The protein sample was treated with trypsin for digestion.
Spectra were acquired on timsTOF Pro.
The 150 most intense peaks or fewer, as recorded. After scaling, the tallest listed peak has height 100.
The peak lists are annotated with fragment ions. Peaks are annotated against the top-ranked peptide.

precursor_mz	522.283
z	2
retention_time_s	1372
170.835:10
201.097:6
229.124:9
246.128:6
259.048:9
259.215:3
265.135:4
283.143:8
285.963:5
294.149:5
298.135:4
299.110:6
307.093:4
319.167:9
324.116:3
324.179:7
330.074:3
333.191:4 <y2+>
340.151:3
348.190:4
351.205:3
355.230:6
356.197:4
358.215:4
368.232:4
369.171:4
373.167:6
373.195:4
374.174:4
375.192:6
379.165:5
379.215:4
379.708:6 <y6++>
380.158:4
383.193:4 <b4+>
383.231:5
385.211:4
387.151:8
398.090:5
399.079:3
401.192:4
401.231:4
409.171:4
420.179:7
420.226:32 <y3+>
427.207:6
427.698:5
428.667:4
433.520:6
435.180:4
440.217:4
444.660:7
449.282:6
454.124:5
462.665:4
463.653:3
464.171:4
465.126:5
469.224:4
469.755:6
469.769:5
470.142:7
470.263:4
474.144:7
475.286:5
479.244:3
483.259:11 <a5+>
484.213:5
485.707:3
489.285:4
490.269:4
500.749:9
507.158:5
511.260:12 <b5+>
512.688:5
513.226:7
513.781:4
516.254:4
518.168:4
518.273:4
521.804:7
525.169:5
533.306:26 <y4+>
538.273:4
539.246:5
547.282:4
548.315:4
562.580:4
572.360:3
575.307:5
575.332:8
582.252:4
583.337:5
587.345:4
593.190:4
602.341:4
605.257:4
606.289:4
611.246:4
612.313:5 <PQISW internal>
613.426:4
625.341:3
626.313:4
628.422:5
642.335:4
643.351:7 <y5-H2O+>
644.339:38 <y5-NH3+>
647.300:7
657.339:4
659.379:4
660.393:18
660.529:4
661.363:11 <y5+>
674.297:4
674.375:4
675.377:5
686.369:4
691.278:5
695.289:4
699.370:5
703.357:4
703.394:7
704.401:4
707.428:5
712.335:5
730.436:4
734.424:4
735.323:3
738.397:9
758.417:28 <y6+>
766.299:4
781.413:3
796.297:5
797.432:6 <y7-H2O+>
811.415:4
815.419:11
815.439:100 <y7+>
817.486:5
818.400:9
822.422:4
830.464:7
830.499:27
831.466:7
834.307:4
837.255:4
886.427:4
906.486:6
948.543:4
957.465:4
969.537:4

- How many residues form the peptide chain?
  Its length is 9 residues.

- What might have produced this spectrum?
  1. DLGPQISWK (confident)